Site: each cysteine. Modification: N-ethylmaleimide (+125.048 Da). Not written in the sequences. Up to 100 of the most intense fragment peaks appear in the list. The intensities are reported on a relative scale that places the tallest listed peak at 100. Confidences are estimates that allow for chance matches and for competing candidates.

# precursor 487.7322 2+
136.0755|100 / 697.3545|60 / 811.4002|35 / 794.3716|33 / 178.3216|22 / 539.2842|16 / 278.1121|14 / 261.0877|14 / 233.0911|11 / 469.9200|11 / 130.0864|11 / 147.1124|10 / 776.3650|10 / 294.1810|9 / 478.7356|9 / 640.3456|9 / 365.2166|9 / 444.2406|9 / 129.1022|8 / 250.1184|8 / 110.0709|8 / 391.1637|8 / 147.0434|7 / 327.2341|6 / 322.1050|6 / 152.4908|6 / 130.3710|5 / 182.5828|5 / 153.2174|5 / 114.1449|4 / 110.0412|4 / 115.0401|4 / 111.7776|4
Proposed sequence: YNGTSSAFK
Estimated probability: 99%
PTMs: none | Calculated monoisotopic mass: 973.4505 Da | Cleavages seen: 6 of 8 | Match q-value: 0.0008 | Protein's organism: Rhodotorula toruloides | Order not shown by the fragments: G3-T4
Fragment annotation: 136.0755 [imm(Y)] | 697.3545 [y7] | 811.4002 [y8] | 794.3716 [y8-NH3] | 539.2842 [y5] | 278.1121 [b2] | 261.0877 [b2-NH3] | 130.0864 [y1-NH3] | 147.1124 [y1] | 294.1810 [y2] | 478.7356 [precursor-H2O++] | 365.2166 [y3] | 129.1022 [y1-H2O] | 250.1184 [a2]

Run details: The study covers Yarrowia lipolytica and Rhodotorula toruloides. Protease: trypsin. Ions fragmented via HCD.